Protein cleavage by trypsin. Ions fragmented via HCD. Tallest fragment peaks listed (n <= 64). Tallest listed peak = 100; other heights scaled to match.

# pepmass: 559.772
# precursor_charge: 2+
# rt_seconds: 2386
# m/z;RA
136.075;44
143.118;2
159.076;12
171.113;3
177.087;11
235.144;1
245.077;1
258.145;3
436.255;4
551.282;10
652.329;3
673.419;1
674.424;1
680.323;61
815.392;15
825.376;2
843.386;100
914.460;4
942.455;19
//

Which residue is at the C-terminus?
It is serine (S).

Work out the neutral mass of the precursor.
Result 1117.529 Da; calc: (m/z − 1.00728) × 2.

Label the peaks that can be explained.
- imm. Y, 136.075
- internal VA-CO, 143.118
- y2-H2O, 159.076
- internal VA, 171.113
- y2, 177.087
- internal DE, 245.077
- y3-H2O, 258.145
- b1, 436.255
- b2, 551.282
- a3, 652.329
- b3, 680.323
- a4, 815.392
- b4-H2O, 825.376
- b4, 843.386
- a5, 914.460
- b5, 942.455

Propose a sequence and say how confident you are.
[+304.2071]-MDEYVAS (near certain, 98%)

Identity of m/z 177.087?
m/z 177.087 is labelled y2, which refers to the last 2 residues (AS), charge 1+.